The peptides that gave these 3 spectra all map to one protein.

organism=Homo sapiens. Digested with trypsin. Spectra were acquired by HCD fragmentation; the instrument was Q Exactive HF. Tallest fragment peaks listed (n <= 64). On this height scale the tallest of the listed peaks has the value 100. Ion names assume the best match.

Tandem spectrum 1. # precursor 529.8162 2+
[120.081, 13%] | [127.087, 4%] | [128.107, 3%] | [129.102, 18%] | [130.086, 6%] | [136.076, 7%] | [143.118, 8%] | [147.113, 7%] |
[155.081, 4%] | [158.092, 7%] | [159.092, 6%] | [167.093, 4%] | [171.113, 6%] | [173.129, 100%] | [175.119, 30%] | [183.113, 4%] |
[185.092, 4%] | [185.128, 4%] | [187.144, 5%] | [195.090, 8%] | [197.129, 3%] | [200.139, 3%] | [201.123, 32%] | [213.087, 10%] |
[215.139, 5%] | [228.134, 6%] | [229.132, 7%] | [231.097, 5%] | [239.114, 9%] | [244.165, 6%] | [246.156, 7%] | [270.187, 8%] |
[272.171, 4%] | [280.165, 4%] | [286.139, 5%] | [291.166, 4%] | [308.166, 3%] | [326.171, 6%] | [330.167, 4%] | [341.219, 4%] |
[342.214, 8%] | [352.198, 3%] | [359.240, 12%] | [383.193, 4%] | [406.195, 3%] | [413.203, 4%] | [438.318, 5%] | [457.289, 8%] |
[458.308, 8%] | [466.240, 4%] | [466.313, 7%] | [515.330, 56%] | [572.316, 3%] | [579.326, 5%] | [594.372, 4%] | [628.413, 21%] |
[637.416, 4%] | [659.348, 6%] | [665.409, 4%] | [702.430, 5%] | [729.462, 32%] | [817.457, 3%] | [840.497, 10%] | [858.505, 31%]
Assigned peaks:
* 143.118 = int LG-CO
* 158.092 = y1-NH3
* 171.113 = int LG
* 173.129 = a2
* 175.119 = y1
* 183.113 = b2-H2O
* 185.128 = int LA
* 187.144 = int TL-CO
* 197.129 = int TL-H2O
* 201.123 = b2
* 213.087 = int ET-H2O
* 215.139 = int TL
* 229.132 = y2-NH3
* 231.097 = int ET
* 246.156 = y2
* 330.167 = b3
* 341.219 = int GVLA
* 342.214 = y3-NH3
* 359.240 = y3
* 413.203 = b4-H2O
* 458.308 = y4
* 515.330 = y5
* 628.413 = y6
* 729.462 = y7
* 840.497 = y8-H2O
* 858.505 = y8
Proposed peptides:
1. SLETLGVLAR (very strong, 99%)

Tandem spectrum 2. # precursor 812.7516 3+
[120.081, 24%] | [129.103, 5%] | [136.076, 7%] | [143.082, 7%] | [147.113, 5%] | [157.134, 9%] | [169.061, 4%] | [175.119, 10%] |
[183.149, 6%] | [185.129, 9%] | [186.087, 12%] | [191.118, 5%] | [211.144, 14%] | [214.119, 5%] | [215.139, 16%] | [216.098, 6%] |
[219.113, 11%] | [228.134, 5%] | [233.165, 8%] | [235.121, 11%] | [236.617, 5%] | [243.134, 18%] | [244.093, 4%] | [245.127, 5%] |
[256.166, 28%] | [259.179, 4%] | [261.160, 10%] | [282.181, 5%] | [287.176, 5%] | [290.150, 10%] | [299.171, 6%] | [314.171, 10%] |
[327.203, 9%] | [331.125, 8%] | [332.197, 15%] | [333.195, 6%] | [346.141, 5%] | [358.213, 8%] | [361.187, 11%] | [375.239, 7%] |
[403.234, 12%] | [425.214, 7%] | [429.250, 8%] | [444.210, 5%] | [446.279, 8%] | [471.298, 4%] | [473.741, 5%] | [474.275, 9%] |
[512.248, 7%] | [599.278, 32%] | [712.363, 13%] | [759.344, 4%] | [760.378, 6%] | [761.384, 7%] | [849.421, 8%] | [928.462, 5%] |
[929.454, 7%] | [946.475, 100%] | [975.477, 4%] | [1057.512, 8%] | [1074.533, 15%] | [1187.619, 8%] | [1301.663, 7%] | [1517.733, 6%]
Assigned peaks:
* 120.081 = Imm-F
* 136.076 = Imm-Y
* 143.082 = b2
* 157.134 = int AL-CO
* 175.119 = y1
* 185.129 = int AL
* 186.087 = int GQ
* 191.118 = int FA-CO
* 216.098 = int EN-CO
* 219.113 = int FA
* 228.134 = int NL
* 233.165 = int LF-CO
* 235.121 = int PH
* 244.093 = int EN
* 245.127 = y2-NH3
* 256.166 = b3
* 261.160 = int LF
* 299.171 = int LGQ
* 331.125 = int SEN
* 332.197 = int ALF
* 375.239 = a4
* 403.234 = b4
* 425.214 = y3
* 444.210 = int SENL
* 446.279 = a5
* 473.741 = y8 2+
* 474.275 = b5
* 512.248 = y4
* 599.278 = y5
* 712.363 = y6
* 849.421 = y7
* 928.462 = y8-H2O
* 929.454 = y8-NH3
* 946.475 = y8
* 1057.512 = y9-NH3
* 1074.533 = y9
* 1187.619 = y10
* 1301.663 = y11
* 1517.733 = y13
Proposed peptides:
1. AALFALGQFSENLQPHISSYSR (very strong, 99%)

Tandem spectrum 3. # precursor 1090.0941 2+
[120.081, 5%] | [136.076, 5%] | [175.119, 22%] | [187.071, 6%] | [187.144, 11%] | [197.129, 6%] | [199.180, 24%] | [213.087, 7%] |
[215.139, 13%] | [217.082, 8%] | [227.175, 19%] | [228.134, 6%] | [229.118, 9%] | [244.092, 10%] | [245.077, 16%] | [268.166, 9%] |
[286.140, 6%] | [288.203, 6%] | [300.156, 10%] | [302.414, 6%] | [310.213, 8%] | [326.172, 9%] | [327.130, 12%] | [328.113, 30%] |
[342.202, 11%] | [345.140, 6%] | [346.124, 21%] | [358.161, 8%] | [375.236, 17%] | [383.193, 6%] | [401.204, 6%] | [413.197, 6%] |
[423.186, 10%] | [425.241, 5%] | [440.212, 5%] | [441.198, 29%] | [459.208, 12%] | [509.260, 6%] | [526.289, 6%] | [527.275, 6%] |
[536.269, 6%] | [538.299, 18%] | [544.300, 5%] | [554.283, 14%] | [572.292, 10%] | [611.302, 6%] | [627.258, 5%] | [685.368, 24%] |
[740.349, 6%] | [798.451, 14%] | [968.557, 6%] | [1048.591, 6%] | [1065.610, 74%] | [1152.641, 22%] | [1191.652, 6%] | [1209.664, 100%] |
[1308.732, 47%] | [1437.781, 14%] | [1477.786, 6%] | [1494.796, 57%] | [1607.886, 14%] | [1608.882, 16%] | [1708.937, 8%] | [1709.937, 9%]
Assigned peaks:
* 120.081 = Imm-F
* 136.076 = Imm-Y
* 175.119 = y1
* 187.071 = int GE
* 187.144 = int TL-CO
* 197.129 = int TL-H2O
* 199.180 = a2
* 215.139 = int TL
* 217.082 = int N[Deamidated]E-CO
* 227.175 = b2
* 229.118 = int LN[Deamidated]
* 245.077 = int N[Deamidated]E
* 268.166 = int PGL
* 286.140 = int GEV
* 288.203 = y2
* 300.156 = int LGE
* 328.113 = int N[Deamidated]ET-H2O
* 342.202 = b3
* 346.124 = int N[Deamidated]ET
* 358.161 = int LN[Deamidated]E
* 375.236 = y3
* 401.204 = int ETLG
* 459.208 = int LN[Deamidated]ET
* 538.299 = y4
* 544.300 = a5
* 554.283 = b5-H2O
* 572.292 = b5
* 798.451 = y6
* 968.557 = y8
* 1048.591 = y9-NH3
* 1065.610 = y9
* 1152.641 = y10
* 1191.652 = y11-H2O
* 1209.664 = y11
* 1308.732 = y12
* 1437.781 = y13
* 1477.786 = b15-NH3
* 1494.796 = b15
* 1607.886 = y15
* 1608.882 = y15 M+1
* 1708.937 = y16
* 1709.937 = y16 M+1
Proposed peptides:
1. LLN[Deamidated]ETLGEVGSPGLLFYSLR (very strong, 99%)

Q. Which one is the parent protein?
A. Importin-4 (IPO4, Q8TEX9).

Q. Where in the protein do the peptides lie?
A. LLNETLGEVGSPGLLFYSLR (163-182), AALFALGQFSENLQPHISSYSR (413-434), SLETLGVLAR (544-553).

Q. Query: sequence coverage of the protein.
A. 52 of its 1081 residues (5%).